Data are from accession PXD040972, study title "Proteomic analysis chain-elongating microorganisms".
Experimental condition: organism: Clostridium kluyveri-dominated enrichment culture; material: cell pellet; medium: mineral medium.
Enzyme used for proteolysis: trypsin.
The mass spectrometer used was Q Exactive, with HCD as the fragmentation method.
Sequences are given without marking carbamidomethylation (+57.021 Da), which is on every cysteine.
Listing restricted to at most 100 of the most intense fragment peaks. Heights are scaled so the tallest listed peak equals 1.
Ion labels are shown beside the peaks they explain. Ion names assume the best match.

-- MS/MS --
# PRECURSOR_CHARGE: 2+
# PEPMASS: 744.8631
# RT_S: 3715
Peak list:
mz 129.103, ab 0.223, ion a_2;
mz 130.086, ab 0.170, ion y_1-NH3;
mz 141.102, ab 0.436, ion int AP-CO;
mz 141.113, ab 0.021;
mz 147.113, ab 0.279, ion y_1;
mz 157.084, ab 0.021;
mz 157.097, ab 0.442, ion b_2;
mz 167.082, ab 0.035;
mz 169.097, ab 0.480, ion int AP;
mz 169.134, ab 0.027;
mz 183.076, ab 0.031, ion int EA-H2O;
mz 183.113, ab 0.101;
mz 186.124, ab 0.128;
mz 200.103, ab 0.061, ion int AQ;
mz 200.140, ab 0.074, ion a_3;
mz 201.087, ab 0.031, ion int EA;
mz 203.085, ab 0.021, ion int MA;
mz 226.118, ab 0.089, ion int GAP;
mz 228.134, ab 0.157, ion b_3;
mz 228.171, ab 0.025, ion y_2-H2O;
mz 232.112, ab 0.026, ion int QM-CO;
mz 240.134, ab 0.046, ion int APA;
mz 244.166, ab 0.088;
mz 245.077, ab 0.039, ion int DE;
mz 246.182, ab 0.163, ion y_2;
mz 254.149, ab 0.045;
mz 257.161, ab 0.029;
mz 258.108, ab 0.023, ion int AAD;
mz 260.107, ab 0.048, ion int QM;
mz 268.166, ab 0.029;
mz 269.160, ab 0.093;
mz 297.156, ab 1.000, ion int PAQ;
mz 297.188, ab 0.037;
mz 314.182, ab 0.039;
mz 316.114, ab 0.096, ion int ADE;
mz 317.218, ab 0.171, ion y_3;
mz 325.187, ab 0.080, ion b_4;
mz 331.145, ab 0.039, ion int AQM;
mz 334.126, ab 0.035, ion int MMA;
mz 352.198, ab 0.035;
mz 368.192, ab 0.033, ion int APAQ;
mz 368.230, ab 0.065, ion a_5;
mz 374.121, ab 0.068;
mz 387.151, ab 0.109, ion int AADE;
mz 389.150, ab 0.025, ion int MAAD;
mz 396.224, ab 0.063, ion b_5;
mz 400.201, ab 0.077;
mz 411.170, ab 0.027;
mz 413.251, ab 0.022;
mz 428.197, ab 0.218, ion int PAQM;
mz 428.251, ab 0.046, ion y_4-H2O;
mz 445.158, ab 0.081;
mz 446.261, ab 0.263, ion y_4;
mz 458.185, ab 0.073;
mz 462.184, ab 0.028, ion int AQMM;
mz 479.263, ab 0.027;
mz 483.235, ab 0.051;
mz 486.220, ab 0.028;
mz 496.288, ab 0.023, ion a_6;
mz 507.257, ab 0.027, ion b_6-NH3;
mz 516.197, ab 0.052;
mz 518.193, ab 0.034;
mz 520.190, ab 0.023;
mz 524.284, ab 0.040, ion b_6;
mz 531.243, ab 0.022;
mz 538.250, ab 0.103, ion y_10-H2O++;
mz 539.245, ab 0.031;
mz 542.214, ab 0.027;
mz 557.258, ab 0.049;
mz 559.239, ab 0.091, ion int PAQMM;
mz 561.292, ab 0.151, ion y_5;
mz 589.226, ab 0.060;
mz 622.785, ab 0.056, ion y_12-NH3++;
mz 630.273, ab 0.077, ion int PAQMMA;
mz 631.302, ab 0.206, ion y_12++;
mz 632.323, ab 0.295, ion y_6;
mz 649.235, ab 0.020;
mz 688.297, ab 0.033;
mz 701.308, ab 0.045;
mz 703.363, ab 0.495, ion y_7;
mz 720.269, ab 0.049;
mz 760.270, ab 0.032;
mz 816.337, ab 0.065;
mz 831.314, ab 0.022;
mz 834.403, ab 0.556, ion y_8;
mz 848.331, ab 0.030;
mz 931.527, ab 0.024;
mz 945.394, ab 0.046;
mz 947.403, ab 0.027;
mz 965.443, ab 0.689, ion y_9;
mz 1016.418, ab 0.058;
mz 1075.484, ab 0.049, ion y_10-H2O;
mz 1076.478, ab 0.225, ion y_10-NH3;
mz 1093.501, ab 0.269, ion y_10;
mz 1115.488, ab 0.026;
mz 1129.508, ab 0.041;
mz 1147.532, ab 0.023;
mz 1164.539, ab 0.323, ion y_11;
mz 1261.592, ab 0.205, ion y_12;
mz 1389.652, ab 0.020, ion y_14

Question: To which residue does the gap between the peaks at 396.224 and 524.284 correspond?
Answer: For a gap of 128.060, the match is glutamine (Q), with residue mass 128.059.

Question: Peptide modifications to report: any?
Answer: Negative.

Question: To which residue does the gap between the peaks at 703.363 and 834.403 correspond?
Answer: Observed 131.040, residue mass 131.040, matched to methionine (M).

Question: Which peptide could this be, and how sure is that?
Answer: VGAPAQMMAADEAVK
Reliability: 0.99

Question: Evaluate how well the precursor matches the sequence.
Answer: The calculated m/z is 744.8629, so the error is +0.3 ppm.

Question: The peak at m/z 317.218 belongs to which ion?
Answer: That peak, m/z 317.218, is y_3: the last 3 residues (AVK), charge 1+.

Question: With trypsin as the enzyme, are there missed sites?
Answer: It has none.

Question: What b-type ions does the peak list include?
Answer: b2, b3, b4, b5 and b6.